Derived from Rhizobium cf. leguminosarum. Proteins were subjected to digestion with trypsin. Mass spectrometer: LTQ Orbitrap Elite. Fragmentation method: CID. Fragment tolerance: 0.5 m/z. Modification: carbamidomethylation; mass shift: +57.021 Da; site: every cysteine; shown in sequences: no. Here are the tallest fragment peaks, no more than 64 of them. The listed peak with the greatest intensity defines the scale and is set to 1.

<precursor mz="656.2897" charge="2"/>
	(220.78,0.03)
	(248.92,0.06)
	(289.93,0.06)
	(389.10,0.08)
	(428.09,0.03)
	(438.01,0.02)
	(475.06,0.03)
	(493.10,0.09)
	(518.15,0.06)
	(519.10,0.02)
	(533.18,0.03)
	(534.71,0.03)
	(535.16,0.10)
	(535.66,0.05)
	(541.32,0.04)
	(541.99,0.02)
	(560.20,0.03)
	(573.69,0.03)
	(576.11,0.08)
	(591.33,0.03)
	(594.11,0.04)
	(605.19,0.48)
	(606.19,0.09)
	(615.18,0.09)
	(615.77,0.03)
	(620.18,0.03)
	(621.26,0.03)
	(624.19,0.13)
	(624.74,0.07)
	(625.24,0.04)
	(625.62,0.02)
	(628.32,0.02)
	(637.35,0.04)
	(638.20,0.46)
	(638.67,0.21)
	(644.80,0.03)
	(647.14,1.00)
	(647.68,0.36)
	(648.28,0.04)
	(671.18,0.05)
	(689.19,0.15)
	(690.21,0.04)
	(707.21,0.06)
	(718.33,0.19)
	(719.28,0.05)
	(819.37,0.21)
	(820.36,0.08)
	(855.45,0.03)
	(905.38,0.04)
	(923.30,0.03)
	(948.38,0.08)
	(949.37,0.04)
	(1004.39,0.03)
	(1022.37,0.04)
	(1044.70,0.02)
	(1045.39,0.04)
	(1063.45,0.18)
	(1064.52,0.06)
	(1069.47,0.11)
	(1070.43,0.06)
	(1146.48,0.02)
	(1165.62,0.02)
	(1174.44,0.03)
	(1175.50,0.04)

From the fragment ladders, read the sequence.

The precursor m/z of 656.2897 at charge 2+ translates to a neutral mass of 1310.565 Da.

From a start of water plus a proton (19.018), the y ions read from the C-terminal end:
y2 289.93: +270.91 = possibly D + R
y3 389.10: +99.17 = V
y4 518.15: +129.05 = E
y5 605.19: +87.04 = S
y6 718.33: +113.14 = L/I
y7 819.37: +101.04 = T
y8 948.38: +129.01 = E
y9 1063.45: +115.07 = D
From the last y ion to the intact peptide (MH+): 248.12 = possibly F + T, or M(+15.99) + T

b ions in order from the N-terminus, measured from a proton (1.007):
b2 248.92: +247.91 = possibly F + T, or M(+15.99) + T
b4 493.10: +244.18 = possibly D + E, or F + P, or L/I + M, or M(+15.99) + P
b5 594.11: +101.01 = T
b6 707.21: +113.10 = L/I
b8 923.30: +216.09 = possibly D + T, or E + S
b9 1022.37: +99.07 = V
MH+ less water exceeds the last b ion by 271.19, corresponding to possibly D + R

What the steps support is <247.91>DETLSEV<270.91>; they leave the rest open. I and L are not distinguished.

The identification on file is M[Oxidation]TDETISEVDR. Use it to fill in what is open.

M[Oxidation]T accounts for the 247.91 gap (calc. 248.083).
DR accounts for the 270.91 gap (calc. 271.128).
The whole peptide comes to 1310.566 Da, against 1310.565 measured.

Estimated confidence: very strong
Annotation: parent-H2O(2+) (647.14), y5 (605.19), y7 (819.37), y6 (718.33), y9 (1063.45), b6-H2O (689.19), y5 iso1 (606.19), b4 (493.10), y7 iso1 (820.36), b5-H2O (576.11), y3 (389.10), y8 (948.38), y4 (518.15), b2 (248.92), b6 (707.21), y9 iso1 (1064.52), y2 (289.93), y6 iso1 (719.28), b6-H2O iso1 (690.21), b5 (594.11), y9-H2O (1045.39), b9 (1022.37), b8-H2O (905.38), y8 iso1 (949.37), b8 (923.30), b9-H2O (1004.39), b4-H2O (475.06), y4 iso1 (519.10), y10-H2O (1146.48)